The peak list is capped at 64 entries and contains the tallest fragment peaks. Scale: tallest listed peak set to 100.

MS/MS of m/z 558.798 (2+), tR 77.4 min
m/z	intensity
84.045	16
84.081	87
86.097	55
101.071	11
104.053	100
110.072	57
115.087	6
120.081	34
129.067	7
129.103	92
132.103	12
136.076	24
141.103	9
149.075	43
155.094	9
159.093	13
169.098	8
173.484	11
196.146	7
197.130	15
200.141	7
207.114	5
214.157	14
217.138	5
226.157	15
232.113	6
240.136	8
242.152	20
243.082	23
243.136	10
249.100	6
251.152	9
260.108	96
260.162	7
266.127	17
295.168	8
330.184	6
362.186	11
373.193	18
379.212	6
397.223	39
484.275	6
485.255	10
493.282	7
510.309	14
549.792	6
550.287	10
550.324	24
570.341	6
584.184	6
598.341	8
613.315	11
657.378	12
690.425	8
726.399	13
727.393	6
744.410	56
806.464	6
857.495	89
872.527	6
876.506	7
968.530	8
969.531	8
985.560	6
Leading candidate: MQISFIHQL - high
Modifications: none
Chemical formula: C51H81N13O13S
Explained intensity: 61%
Cleavages seen: 8 of 8
Protein: Mediator of RNA polymerase II transcription subunit 14 (MED14, O60244)
Protein positions: 269-277
Species: Homo sapiens
Residues whose order the peaks leave open: none
Peak identities:
84.045  Imm-Q-NH3
86.097  Imm-L/I
101.071  Imm-Q
104.053  Imm-M
110.072  Imm-H
120.081  Imm-F
132.103  y1
232.113  a2
242.152  y2-H2O
243.082  b2-NH3
243.136  y2-NH3
251.152  int(IH)
260.108  b2
260.162  y2
266.127  int(HQ)
373.193  b3
379.212  y3-H2O
397.223  y3
484.275  y8-H2O++
485.255  int(SFIH)
493.282  y8++
510.309  y4
549.792  prec-H2O++
550.287  prec-NH3++
657.378  y5
726.399  y6-H2O
744.410  y6
857.495  y7
968.530  y8-NH3
969.531  y8-NH3 isotope
985.560  y8

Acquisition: Species of origin: Homo sapiens. Conditions of this sample: run type: fraction series; strain: SK-N-MC expressing HLA-A*02:01; material: cells; health: Ewing sarcoma; treatment: interferon gamma; dose: 100 IU/mL; time: 24 h; extract: HLA class I peptides (bb7.2 immunoprecipitation); fraction: 8. Peptides analyzed as is, no protease digest. MS instrument: Orbitrap Fusion | fragmentation: HCD.